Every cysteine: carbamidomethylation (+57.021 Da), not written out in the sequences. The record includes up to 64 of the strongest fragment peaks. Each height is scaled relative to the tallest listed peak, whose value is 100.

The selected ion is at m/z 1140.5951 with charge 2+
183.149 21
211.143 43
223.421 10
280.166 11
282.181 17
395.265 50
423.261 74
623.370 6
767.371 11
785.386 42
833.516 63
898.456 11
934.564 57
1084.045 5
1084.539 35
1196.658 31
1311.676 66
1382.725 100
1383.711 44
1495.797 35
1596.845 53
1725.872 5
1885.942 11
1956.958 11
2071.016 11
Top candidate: IPLACETLADFDTPLSIYLK - secure
Matched intensity: 91%; Bonds covered: 14 of 19; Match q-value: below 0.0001; Neutral mass: 2279.176 Da
Assignments: a2 at 183.15, b2 at 211.14, PLA internal at 282.18, b4 at 395.27, y3 at 423.26, y5 at 623.37, b7-H2O at 767.37, b7 at 785.39, y7 at 833.52, b8 at 898.46, y8 at 934.56, y19 2+ at 1084.05, b10 at 1084.54, y10 at 1196.66, y11 at 1311.68, y12 at 1382.73, y13 at 1495.80, y14 at 1596.85, y15 at 1725.87, y16 at 1885.94, y17 at 1956.96

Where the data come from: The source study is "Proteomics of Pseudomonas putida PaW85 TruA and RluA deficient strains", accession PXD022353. The biological source of the sample is Pseudomonas putida KT2440. Sample conditions: strain: PaW85 (KT2440 isogenic); material: whole cells; genotype: truA deletion; medium: M9 glucose + casamino acids; time: mid-log phase. The protease here was trypsin. The mass spectrometer was LTQ Orbitrap XL.